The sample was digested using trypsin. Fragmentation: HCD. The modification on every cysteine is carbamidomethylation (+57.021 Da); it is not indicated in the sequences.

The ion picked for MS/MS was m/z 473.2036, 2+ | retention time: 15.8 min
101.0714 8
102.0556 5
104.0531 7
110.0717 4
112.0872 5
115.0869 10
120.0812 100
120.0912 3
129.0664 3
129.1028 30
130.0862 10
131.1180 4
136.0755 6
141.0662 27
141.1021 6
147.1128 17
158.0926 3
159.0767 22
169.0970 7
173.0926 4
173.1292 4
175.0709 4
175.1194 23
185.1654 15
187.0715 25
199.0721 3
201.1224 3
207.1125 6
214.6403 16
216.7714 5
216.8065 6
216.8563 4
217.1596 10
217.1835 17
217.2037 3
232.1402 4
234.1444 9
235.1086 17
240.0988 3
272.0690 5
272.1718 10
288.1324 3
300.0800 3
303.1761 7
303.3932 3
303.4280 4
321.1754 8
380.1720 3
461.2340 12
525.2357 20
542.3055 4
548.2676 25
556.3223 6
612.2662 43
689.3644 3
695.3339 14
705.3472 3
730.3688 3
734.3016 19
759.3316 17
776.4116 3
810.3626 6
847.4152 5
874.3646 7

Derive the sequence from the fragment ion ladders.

Precursor m/z 473.2036, charge 2+, neutral mass 944.393 Da.

y ladder as read from the C-terminus, with water plus a proton (19.018) as the base:
y1 147.1128: +128.0950 = K
y2 234.1444: +87.0316 = S
y3 321.1754: +87.0310 = S
y5 525.2357: +204.0603 = possibly G + M(+15.99)
y6 612.2662: +87.0305 = S
y7 759.3316: +147.0654 = F
y8 874.3646: +115.0330 = D
What remains between the final y ion and the whole peptide (MH+)? 71.04 = A

Together the steps give ADFS[gap 204.0603]SSK, with each open stretch written as its mass.

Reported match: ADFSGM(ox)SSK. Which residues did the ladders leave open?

Gap 204.0603 -> GM(ox) (204.057)
The peptide's calculated mass is 944.391 Da.

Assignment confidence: confident
Fragment annotation: 104.0531: immonium M, 120.0812: immonium F, 129.1028: y1-H2O, 130.0862: y1-NH3, 147.1128: y1, 159.0767: a2, 175.0709: int SS, 187.0715: b2, 207.1125: int FS-CO, 234.1444: y2, 235.1086: int FS, 321.1754: y3, 380.1720: y7²⁺, 461.2340: y5-CH4SO, 525.2357: y5, 548.2676: y6-CH4SO, 612.2662: y6, 695.3339: y7-CH4SO, 759.3316: y7, 810.3626: y8-CH4SO, 874.3646: y8